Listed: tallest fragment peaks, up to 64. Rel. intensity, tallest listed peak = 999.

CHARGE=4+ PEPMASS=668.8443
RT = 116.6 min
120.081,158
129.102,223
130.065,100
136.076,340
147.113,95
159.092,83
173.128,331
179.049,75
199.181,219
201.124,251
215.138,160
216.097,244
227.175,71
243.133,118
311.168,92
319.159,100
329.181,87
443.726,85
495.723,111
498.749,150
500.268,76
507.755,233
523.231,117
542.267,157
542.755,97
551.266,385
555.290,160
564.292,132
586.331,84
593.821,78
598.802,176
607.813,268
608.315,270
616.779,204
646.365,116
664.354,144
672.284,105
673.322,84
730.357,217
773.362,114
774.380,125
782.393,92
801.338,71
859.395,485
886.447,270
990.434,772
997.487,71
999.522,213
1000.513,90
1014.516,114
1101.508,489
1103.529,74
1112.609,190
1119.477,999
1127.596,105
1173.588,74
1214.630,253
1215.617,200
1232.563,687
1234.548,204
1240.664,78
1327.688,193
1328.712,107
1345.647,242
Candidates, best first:
  ISQLTRMGPTELLIEMED(-18.01)WKGDK: moderate
  ISQLTRMGPTELLIEMEDWKGD(-18.01)K: very weak
The fragments leave the site open.
Species: Homo sapiens
Measured neutral mass: 2671.348 Da
Matched peaks for the first candidate:
129.102	y(1)-18
147.113	y(1)
159.092	imm W
173.128	a(2)
199.181	internal LL-28
201.124	b(2)
215.138	internal LT
216.097	internal SQ
227.175	internal LL
243.133	internal EL
311.168	b(3)-18
319.159	y(3)
329.181	b(3)
495.723	y(8)^2
598.802	b(11)-18^2
607.813	b(11)^2
608.315	b(11)^2 isotope
616.779	y(10)^2
664.354	b(12)^2
673.322	y(11)^2
730.357	y(6)
859.395	y(7)
990.434	y(8)
1119.477	y(9)
1214.630	b(11)
1232.563	y(10)
1327.688	b(12)
1345.647	y(11)

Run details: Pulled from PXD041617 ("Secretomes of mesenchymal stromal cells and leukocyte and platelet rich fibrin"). This sample is of Homo sapiens origin. The sample: material: L-PRF conditioned medium; extract: conditioned medium, 3 kDa ultrafiltration. Protein cleavage by trypsin. Instrument and fragmentation method: LTQ Orbitrap Elite, HCD.